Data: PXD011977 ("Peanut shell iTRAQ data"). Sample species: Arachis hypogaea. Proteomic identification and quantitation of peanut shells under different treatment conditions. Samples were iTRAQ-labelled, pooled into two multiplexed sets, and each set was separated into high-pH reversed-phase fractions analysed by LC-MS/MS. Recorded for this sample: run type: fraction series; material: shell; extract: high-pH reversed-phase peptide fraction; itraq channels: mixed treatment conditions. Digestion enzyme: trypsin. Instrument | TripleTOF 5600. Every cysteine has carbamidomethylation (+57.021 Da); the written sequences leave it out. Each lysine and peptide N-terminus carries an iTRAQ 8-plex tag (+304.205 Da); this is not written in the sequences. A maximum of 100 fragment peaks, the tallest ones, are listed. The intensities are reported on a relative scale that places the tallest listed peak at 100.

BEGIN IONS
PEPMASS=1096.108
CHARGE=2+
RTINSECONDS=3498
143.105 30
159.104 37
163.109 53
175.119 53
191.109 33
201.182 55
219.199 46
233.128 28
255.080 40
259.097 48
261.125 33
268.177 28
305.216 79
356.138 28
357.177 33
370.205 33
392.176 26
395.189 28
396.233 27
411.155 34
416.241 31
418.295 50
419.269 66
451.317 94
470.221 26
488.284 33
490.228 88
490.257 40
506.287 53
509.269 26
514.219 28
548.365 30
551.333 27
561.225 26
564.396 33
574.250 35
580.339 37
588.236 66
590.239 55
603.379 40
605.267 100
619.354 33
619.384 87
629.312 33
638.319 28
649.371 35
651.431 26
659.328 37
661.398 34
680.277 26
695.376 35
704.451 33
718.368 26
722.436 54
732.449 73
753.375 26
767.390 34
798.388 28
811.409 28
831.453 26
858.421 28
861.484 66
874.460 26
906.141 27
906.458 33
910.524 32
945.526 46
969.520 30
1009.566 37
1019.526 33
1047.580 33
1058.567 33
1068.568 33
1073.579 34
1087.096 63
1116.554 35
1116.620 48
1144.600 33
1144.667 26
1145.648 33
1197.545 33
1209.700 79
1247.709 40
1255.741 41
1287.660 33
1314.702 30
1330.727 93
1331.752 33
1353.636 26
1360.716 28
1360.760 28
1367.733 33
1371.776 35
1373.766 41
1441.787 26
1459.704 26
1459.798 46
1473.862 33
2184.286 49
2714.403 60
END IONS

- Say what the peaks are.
  605.267 is y5, 1330.727 is y11, 490.228 is y4, 619.384 is b3, 732.449 is b4, 588.236 is y5-NH3, 861.484 is b5, 1087.096 is p-H2O^2, 175.119 is y1, 506.287 is b2, 1116.620 is b7-H2O, 1247.709 is b8, 488.284 is b2-H2O, 1473.862 is b10, 1047.580 is b6, 1360.760 is b9

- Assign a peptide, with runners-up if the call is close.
  NSILEWSILLIDNSNR (confidence 99%)

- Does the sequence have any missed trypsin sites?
  Count: 0.

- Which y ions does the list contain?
  y1, y4, y5 and y11.